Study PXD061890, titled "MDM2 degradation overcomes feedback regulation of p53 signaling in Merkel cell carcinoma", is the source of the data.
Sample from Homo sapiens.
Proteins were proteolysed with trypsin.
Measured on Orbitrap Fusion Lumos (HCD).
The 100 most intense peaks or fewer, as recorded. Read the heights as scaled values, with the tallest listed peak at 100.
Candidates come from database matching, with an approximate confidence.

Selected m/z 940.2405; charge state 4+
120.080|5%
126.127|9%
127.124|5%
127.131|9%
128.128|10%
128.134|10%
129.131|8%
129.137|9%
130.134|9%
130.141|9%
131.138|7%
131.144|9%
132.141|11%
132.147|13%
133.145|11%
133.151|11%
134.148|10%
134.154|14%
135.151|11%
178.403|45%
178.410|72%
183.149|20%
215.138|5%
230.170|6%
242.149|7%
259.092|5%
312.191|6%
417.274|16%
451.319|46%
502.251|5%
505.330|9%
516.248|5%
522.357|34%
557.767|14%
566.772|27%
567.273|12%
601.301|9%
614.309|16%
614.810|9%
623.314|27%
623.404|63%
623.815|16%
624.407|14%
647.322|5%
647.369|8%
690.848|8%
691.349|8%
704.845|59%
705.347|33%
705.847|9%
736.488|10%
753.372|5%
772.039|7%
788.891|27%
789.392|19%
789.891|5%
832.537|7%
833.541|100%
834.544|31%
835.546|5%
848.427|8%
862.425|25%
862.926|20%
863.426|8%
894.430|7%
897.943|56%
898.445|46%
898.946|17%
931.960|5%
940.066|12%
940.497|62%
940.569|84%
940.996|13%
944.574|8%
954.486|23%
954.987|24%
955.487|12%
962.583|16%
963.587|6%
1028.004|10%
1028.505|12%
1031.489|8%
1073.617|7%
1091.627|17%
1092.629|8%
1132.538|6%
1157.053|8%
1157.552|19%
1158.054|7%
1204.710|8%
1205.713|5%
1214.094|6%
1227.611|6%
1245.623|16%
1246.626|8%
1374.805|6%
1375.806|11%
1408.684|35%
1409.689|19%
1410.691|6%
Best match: [+304.2071]-QVDC[+57.0215]SHTLYPAFALM[+15.9949]GSGGIQLEEPITAK[+304.2071]
Estimated probability: 99%
Precursor error: -0.6 ppm
Matched intensity: 77%
Bond coverage: 21 of 28
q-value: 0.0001
Source protein: E3 ubiquitin-protein ligase TRIM36 (TRIM36, Q9NQ86)
Residues: 692-720
Taxon: Homo sapiens
Order taken from the database: Q1-D3, C4-S5, G16-G19, I20-Q21
What each peak is: 833.54 -> y5, 623.40 -> y3, 704.85 -> b9 2+, 897.94 -> b13 2+, 451.32 -> y1, 898.45 -> b13 2+ isotope, 1408.68 -> b9, 522.36 -> y2, 705.35 -> b9 2+ isotope, 834.54 -> y5 isotope, 788.89 -> b11 2+, 623.31 -> b8 2+, 566.77 -> b7 2+, 862.43 -> b12 2+, 954.99 -> b14 2+ isotope, 954.49 -> b14 2+, 862.93 -> b12 2+ isotope, 789.39 -> b11 2+ isotope, 1157.55 -> b19 2+ isotope, 1409.69 -> b9 isotope, 1091.63 -> y7, 898.95 -> b13 2+ 2nd isotope, 614.31 -> b8-H2O 2+, 417.27 -> y5 2+, 1245.62 -> b8, 962.58 -> y6, 623.82 -> b8 2+ isotope, 134.15 -> reporter ion, 557.77 -> b7-H2O 2+, 624.41 -> y3 isotope, 132.15 -> reporter ion, 955.49 -> b14 2+ 2nd isotope, 567.27 -> b7 2+ isotope, 1028.51 -> b15 2+ isotope, 132.14 -> reporter ion, 133.15 -> reporter ion, 135.15 -> reporter ion, 133.15 -> reporter ion, 736.49 -> y4, 128.13 -> reporter ion, 134.15 -> reporter ion, 1028.00 -> b15 2+, 128.13 -> reporter ion, 126.13 -> reporter ion, 614.81 -> b8-H2O 2+ isotope, 129.14 -> reporter ion, 130.13 -> reporter ion, 127.13 -> reporter ion, 131.14 -> reporter ion, 505.33 -> y2-NH3, 705.85 -> b9 2+ 2nd isotope, 130.14 -> reporter ion, 129.13 -> reporter ion, 1157.05 -> b19 2+, 944.57 -> y6-H2O, 1031.49 -> b6, 863.43 -> b12 2+ 2nd isotope, 1092.63 -> y7 isotope, 1204.71 -> y8, 1246.63 -> b8 isotope, 647.37 -> b3, 894.43 -> b5, 242.15 -> IQ internal, 1073.62 -> y7-H2O, 1158.05 -> b19 2+ 2nd isotope, 131.14 -> reporter ion, 1132.54 -> b7, 312.19 -> PIT internal, 963.59 -> y6 isotope, 1227.61 -> b8-H2O, 1410.69 -> b9 2nd isotope, 127.12 -> reporter ion, 647.32 -> PAFALM[+15.9949] internal, 259.09 -> EE internal, 835.55 -> y5 2nd isotope, 1205.71 -> y8 isotope, 215.14 -> TL internal, 516.25 -> b6 2+, 120.08 -> imm(F), 789.89 -> b11 2+ 2nd isotope, 753.37 -> b10 2+